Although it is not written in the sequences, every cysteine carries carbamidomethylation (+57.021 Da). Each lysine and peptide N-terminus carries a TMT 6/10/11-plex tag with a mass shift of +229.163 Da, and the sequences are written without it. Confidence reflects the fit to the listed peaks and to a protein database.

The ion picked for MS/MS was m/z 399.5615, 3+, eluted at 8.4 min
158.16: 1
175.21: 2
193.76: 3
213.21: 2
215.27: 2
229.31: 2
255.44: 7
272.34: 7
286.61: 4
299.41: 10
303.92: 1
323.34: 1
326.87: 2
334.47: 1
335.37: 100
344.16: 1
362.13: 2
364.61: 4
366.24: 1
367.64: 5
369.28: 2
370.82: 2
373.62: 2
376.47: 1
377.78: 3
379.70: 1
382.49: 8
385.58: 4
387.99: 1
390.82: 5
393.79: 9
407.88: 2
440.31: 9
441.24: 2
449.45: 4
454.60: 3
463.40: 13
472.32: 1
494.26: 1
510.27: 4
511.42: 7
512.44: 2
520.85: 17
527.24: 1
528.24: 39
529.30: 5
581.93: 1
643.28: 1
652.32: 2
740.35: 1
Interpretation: RAPDQQPR
Estimated probability: 99%
Runners-up: none
Elemental formula: C47[13C]4H86N17[15N]O15 | Monoisotopic mass: 1195.6625 Da | Precursor mass error: +0.2 ppm | Bond coverage: 4 of 7 | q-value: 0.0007 | Protein match: rRNA methyltransferase 3, mitochondrial (Mrm3, Q5ND52) | Location: 52-59 | Protein's organism: Mus musculus | Measured neutral mass: 1195.663 Da | Stretches of unproven order: A2-D4
Annotated peaks: y1+ = 175.21, b1++ = 193.76, y2+ = 272.34, b4++ = 335.37, precursor-H2O+++ = 393.79, b2-NH3+ = 440.31, b2-NH3+ 13C = 441.24, b6++ = 463.40, y4+ = 528.24, y4+ 13C = 529.30

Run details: Source species: Mus musculus. Proteins were subjected to digestion with trypsin. Peptide fragmentation: CID. MS2 resolution: low (0.5 m/z tolerance).